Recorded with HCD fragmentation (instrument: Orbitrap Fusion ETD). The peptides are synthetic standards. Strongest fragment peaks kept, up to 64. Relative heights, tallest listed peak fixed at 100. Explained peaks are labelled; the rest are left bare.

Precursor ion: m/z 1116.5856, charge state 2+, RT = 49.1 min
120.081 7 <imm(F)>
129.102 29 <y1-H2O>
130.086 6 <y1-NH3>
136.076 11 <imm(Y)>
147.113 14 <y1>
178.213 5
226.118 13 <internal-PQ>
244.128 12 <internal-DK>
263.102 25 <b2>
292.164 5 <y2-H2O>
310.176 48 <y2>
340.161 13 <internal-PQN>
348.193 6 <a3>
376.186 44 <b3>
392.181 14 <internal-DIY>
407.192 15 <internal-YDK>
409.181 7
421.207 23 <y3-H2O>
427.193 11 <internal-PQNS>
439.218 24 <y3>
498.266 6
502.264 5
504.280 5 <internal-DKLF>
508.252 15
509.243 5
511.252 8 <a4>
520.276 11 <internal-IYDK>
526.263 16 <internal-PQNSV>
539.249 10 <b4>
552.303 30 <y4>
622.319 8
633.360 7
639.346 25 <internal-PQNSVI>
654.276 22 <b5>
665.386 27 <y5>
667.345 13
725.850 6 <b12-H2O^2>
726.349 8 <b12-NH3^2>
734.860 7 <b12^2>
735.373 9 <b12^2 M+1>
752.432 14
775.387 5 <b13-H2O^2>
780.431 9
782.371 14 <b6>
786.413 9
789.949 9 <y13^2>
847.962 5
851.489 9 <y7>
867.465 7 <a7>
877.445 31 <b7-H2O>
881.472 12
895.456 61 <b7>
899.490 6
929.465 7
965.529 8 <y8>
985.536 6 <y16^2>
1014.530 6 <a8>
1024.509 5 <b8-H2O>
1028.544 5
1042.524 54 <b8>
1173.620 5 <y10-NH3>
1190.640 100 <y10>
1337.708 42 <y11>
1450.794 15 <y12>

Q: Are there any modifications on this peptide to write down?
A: No, none to report.

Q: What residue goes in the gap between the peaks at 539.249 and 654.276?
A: The match is aspartate (D): gap 115.027, residue mass 115.027.

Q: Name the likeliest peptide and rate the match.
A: FDIYDKLFPQNSVIIEYK
P(correct): 0.99